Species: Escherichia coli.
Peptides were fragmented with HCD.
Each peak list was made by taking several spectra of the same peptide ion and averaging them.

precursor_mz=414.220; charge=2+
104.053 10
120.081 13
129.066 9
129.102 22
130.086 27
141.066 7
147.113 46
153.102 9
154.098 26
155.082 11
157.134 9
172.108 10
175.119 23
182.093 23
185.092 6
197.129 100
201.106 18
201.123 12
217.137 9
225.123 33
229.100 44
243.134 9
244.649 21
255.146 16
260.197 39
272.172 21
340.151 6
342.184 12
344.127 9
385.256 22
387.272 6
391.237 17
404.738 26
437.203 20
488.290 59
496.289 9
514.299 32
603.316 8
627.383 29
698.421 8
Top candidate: E[-18.0106]LDPMIK (high)
Modifications: cyclisation to pyroglutamate on E1; Theoretical neutral mass: 826.4259 Da; Protein: Formate acetyltransferase 1 (pflB, P09373); Protein positions: 129-135; Order not shown by the fragments: E1-L2
Annotated peaks: 147.11 [y1] | 260.20 [y2] | 391.24 [y3] | 488.29 [y4] | 244.65 [y4 2+] | 603.32 [y5] | 225.12 [b2] | 340.15 [b3] | 437.20 [b4] | 129.10 [y1-H2O] | 130.09 [y1-NH3] | 197.13 [a2] | 201.11 [int. PM-CO] | 229.10 [int. PM] | 342.18 [int. PMI] | 344.13 [int. DPM] | 104.05 [imm. M]